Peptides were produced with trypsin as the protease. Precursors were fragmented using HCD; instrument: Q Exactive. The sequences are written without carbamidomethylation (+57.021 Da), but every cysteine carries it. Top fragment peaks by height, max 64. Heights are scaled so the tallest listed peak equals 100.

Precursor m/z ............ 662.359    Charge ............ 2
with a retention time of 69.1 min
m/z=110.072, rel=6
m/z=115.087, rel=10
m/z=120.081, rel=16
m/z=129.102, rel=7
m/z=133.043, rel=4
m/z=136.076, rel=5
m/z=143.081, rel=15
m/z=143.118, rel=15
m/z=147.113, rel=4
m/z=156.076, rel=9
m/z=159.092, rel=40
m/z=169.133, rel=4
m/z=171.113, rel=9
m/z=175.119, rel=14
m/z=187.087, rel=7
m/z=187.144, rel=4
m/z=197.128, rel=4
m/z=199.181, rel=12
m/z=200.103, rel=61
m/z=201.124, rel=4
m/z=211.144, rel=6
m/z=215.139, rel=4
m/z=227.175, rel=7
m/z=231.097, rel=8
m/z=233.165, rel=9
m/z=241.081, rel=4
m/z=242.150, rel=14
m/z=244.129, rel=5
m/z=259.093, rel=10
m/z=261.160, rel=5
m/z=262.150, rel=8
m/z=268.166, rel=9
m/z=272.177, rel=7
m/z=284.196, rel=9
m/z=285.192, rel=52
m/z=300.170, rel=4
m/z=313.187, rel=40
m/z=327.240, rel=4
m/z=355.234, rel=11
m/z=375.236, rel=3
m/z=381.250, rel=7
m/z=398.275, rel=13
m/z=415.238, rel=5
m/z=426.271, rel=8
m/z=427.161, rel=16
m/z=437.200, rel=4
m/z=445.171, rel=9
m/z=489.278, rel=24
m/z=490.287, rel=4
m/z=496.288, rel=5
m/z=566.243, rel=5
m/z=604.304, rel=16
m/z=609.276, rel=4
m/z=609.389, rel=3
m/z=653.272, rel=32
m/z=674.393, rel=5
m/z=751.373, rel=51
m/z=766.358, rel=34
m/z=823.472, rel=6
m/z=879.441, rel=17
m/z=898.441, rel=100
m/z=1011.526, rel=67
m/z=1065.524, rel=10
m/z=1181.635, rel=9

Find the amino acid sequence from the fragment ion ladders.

Precursor m/z 662.359 at 2+ works out to 1322.703 Da neutral mass.

y ladder as read from the C-terminus, with water plus a proton (19.018) as the base:
y1 175.119: +156.101 = R
y2 262.150: +87.031 = S
y3 375.236: +113.086 = L/I
y4 489.278: +114.042 = N
y5 604.304: +115.026 = D
y6 751.373: +147.069 = F
y7 898.441: +147.068 = F
y8 1011.526: +113.085 = L/I
y10 1181.635: +170.109 = a gap consistent with A + V, or G + L/I
The whole peptide (MH+) lies 142.08 above the last y ion, matching a mass that would fit A + A

b-ion series, N-terminus onward, starting at 1.007 (a proton):
b2 143.081: +142.074 = a mass that would fit A + A
b3 200.103: +57.022 = G
b4 313.187: +113.084 = L/I
b5 426.271: +113.084 = L/I

Combined: [gap 142.074]GLLFFDNLSR. These steps give only the mass of each gap. L is written for L/I.

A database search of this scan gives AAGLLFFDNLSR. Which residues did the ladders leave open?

The gap of 142.074 is AA, calculated 142.074.
Total: 1322.698 Da calculated, 1322.703 Da from the precursor.

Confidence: firm
Assigned peaks: 115.09 = a2 | 120.08 = immonium F | 143.08 = b2 | 143.12 = int GL-CO | 171.11 = int GL | 175.12 = y1 | 199.18 = int LL-CO | 200.10 = b3 | 201.12 = int LS | 227.18 = int LL | 233.17 = int LF-CO | 242.15 = int AGL | 261.16 = int LF | 262.15 = y2 | 284.20 = int GLL | 285.19 = a4 | 313.19 = b4 | 355.23 = int AGLL | 375.24 = y3 | 398.28 = a5 | 426.27 = b5 | 489.28 = y4 | 604.30 = y5 | 751.37 = y6 | 898.44 = y7 | 1011.53 = y8 | 1181.64 = y10